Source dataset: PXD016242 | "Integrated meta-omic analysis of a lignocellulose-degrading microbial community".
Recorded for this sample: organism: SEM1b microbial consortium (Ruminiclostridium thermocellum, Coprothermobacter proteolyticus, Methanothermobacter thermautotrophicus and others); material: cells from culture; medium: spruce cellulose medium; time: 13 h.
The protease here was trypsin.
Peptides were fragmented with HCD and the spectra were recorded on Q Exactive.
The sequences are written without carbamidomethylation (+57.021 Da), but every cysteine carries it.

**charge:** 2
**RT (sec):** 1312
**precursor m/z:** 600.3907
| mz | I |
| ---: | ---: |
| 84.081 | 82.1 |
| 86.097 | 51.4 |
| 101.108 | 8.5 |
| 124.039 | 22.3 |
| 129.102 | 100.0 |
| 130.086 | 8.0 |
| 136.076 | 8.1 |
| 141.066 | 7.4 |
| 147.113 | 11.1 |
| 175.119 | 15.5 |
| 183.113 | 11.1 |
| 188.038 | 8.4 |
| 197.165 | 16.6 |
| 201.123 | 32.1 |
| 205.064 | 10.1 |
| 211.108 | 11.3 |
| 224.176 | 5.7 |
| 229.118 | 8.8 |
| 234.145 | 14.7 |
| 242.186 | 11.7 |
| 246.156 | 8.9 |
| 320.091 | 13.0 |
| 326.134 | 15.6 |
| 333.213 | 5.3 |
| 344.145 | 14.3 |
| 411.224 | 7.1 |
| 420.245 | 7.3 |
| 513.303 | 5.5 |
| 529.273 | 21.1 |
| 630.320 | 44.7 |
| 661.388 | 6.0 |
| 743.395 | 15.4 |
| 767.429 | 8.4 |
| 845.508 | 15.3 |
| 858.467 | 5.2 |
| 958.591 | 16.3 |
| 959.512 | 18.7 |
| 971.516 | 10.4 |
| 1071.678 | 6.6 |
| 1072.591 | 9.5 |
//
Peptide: KLIALTNIVSK
How sure: 99%
Modifications: none | Monoisotopic mass: 1198.7649 Da | Share of listed intensity explained: 49% | Backbone bonds with an ion: 7 of 10 | Protein: Pyruvate/ketoisovalerate oxidoreductase, catalytic domain-containing protein (Cthe_0864, A3DDR9) | Observed mass: 1198.767 Da
Peaks accounted for:
ion	m/z
imm K-NH3	84.081
imm L/I	86.097
a1	101.108
y1-H2O	129.102
y1-NH3	130.086
y1	147.113
b2-H2O	224.176
y2	234.145
b2	242.186
y3	333.213
y6	661.388
y8	845.508
y9	958.591
y10	1071.678